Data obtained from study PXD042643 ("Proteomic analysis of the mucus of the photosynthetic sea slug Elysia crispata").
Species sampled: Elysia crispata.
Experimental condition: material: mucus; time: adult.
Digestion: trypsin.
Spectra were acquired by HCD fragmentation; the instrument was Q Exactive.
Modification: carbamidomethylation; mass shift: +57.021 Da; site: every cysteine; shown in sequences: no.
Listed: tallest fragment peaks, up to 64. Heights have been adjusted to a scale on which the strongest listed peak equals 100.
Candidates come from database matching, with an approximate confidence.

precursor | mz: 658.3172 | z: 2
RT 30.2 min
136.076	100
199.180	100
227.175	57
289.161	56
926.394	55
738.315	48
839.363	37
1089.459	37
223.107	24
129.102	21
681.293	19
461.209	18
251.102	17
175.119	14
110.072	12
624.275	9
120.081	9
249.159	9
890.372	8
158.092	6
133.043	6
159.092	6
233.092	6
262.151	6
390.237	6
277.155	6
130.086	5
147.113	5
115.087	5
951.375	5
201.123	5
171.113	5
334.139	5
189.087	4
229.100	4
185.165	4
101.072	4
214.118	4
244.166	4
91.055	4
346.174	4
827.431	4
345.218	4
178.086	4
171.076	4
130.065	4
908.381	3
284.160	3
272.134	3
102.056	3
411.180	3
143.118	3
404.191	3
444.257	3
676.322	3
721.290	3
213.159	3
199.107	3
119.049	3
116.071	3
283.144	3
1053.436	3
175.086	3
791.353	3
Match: LLYSTGGYGDGGR
Match confidence: confident
Molecular formula: C57H86N16O20 | Error: -0.4 ppm | Explained intensity: 78% | Backbone bonds with an ion: 10 of 12 | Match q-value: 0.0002 | Source protein: Lysozyme g (RRG08_042267, A0AAE1E051) | Residues: 130-142 | Species: Elysia crispata
Ion assignments:
* 175.12 = y1
* 289.16 = y3
* 404.19 = y4
* 461.21 = y5
* 624.28 = y6
* 681.29 = y7
* 738.32 = y8
* 839.36 = y9
* 926.39 = y10
* 1089.46 = y11
* 227.18 = b2
* 390.24 = b3
* 158.09 = y1-NH3
* 272.13 = y3-NH3
* 721.29 = y8-NH3
* 411.18 = y9-H2O^2
* 908.38 = y10-H2O
* 199.18 = a2
* 171.08 = int. ST-H2O
* 189.09 = int. ST
* 223.11 = int. YS-CO
* 233.09 = int. YS-H2O
* 249.16 = int. LY-CO
* 251.10 = int. YS
* 277.16 = int. LY
* 136.08 = Imm-Y